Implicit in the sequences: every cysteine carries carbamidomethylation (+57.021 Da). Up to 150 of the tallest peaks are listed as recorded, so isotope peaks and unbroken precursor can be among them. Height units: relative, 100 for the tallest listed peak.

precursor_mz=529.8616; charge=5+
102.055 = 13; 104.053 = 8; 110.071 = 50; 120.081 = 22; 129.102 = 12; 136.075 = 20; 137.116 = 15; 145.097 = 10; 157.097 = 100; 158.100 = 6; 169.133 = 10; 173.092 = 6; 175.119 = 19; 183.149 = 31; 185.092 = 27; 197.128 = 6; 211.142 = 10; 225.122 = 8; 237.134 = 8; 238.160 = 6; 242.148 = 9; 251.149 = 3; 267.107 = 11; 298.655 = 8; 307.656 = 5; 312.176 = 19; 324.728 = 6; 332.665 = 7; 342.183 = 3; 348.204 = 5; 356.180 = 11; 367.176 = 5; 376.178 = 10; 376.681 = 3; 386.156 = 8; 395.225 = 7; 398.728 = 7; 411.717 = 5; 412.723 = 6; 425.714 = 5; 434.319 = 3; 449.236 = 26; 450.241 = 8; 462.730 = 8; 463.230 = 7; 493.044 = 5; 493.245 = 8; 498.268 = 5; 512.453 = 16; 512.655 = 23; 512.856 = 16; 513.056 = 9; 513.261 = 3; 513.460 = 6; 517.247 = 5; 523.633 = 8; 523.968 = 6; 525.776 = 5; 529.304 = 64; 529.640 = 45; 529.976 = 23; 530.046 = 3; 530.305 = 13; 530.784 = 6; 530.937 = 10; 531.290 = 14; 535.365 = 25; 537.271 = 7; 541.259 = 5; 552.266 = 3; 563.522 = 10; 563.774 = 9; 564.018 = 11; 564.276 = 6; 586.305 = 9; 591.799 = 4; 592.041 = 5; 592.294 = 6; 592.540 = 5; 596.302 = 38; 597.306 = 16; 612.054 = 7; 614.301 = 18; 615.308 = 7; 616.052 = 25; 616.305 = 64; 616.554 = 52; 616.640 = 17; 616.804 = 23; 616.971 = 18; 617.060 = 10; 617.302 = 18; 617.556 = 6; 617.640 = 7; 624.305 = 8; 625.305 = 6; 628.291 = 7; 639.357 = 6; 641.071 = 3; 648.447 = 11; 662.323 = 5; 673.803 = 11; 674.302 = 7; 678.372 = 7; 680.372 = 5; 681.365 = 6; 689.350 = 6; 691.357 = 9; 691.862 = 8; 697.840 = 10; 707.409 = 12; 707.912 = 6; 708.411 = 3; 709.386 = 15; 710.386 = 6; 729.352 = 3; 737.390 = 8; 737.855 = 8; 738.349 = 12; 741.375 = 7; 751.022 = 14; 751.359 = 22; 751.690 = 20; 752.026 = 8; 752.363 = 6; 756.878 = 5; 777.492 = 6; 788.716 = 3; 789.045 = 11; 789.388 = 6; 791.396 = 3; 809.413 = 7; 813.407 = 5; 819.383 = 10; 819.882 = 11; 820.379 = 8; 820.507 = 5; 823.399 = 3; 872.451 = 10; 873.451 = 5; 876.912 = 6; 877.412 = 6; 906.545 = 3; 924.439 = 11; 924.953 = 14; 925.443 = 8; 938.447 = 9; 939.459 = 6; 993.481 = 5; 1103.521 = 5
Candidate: SPPLHEHPLYKDQACYIFHHR
Confidence in the match: 99%
Mods: only the fixed ones
Elemental formula: C121H173N35O31S
Monoisotopic mass: 2644.2757 Da
Mass error: -1.6 ppm
Bonds covered: 16 of 20
Protein: Large ribosomal subunit protein mL37 (MRPL37, Q9BZE1)
Order taken from the database: H5-E6, P8-L9, D12-Q13, A14-C15
Assigned peaks: E immonium (102.055), H immonium (110.071), F immonium (120.081), Y immonium (136.075), a2 (157.097), a2 isotope (158.100), y1 (175.119), internal PL-CO (183.149), b2 (185.092), internal PL (211.142), y3++ (225.122), y5+++ (237.134), internal LH (251.149), internal HE (267.107), y4++ (298.655), y2 (312.176), internal PLH (348.204), b4 (395.225), y3 (449.236), y3 isotope (450.241), y19^5 (493.044), y19^5 isotope (493.245), y20^5 (512.453), y20^5 isotope (512.655), y20^5 2nd isotope (512.856), y20^5 3rd isotope (513.056), internal LHEH (517.247), y8++ (552.266), b10++ (586.305), y4 (596.302), y4 isotope (597.306), internal PLHEH (614.301), internal PLHEH isotope (615.308), y15+++ (662.323), y10++ (673.803), y10++ isotope (674.302), y5 (709.386), y5 isotope (710.386), y11-NH3++ (729.352), y11++ (737.855), y17+++ (751.022), y17+++ isotope (751.359), y17+++ 2nd isotope (751.690), y17+++ 3rd isotope (752.026), y18+++ (788.716), y12++ (819.383), y12++ isotope (819.882), y12++ 2nd isotope (820.379), y6 (872.451), y6 isotope (873.451), y14++ (924.439), y8 (1103.521)

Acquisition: Sampled organism(s): Homo sapiens. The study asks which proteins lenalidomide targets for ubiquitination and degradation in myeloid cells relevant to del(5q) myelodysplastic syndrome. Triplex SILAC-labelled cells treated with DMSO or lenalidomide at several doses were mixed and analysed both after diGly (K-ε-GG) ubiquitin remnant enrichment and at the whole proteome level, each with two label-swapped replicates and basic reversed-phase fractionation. Sample details: extract: whole proteome; method: triplex SILAC (light/medium/heavy), basic reversed-phase fractionation, Q Exactive; silac mix: light lenalidomide 1 uM, medium lenalidomide 10 uM, heavy DMSO; fraction: 14. Peptides were produced with trypsin as the protease. Fragmented by HCD.